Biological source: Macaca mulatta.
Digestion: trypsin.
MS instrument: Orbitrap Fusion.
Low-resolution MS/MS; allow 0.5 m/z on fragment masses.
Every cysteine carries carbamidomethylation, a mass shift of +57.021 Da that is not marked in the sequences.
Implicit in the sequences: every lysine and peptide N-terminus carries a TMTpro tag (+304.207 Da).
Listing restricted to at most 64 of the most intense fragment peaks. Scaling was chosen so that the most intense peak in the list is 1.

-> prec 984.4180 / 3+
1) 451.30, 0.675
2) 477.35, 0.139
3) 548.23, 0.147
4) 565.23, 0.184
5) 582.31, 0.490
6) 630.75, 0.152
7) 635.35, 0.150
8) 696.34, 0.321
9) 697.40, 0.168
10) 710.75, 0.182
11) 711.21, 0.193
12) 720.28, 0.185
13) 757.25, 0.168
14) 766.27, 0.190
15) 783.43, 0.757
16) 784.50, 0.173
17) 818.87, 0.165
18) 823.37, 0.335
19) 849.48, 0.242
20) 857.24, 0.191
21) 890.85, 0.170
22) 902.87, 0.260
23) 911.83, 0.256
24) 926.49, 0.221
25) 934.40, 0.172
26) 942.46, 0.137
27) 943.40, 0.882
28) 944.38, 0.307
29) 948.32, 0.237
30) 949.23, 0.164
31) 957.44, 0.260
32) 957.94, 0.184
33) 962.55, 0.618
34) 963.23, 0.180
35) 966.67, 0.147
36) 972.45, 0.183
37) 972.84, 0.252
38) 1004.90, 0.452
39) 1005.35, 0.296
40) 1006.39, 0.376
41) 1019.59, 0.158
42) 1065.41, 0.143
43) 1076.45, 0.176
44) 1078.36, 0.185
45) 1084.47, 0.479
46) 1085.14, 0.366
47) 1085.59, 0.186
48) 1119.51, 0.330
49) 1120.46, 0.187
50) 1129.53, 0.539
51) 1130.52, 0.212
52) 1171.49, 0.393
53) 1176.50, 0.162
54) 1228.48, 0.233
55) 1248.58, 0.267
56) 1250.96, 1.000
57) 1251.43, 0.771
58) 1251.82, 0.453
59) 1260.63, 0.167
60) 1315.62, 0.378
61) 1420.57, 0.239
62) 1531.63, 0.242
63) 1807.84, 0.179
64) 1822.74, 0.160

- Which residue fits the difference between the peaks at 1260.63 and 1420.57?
  The separation is 159.94, consistent with cysteine (C) with carbamidomethylation at residue mass 160.03.

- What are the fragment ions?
  m/z 451.30: y1
m/z 477.35: b2
m/z 565.23: y6++ or y2-NH3
m/z 582.31: y2
m/z 630.75: y7++
m/z 696.34: y3
m/z 697.40: y3 M+1
m/z 710.75: y8++
m/z 766.27: b12++
m/z 783.43: y4
m/z 784.50: y4 M+1
m/z 818.87: y10++
m/z 823.37: b5
m/z 890.85: y12++
m/z 902.87: b14-H2O++
m/z 911.83: b14++
m/z 934.40: y13++
m/z 943.40: y5
m/z 944.38: y5 M+1
m/z 1004.90: b15++
m/z 1065.41: y15++
m/z 1084.47: b7
m/z 1085.14: b16++
m/z 1119.51: b17-H2O++
m/z 1129.53: y6
m/z 1130.52: y6 M+1
m/z 1171.49: b8
m/z 1176.50: b18-H2O++
m/z 1228.48: b9
m/z 1250.96: b19++
m/z 1260.63: y7
m/z 1315.62: b10
m/z 1420.57: y8
m/z 1531.63: b12
m/z 1822.74: b14

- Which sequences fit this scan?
    TACGECTSGSSECMWCSNMK | 99%

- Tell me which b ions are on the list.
  b2, b5, b7, b8, b9, b10, b12, b14, b15, b16 and b19.

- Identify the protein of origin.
  Attractin (ATRN, F6X837), residues 938 to 957; number of other genes with the same peptide: 1.

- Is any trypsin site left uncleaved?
  It has none.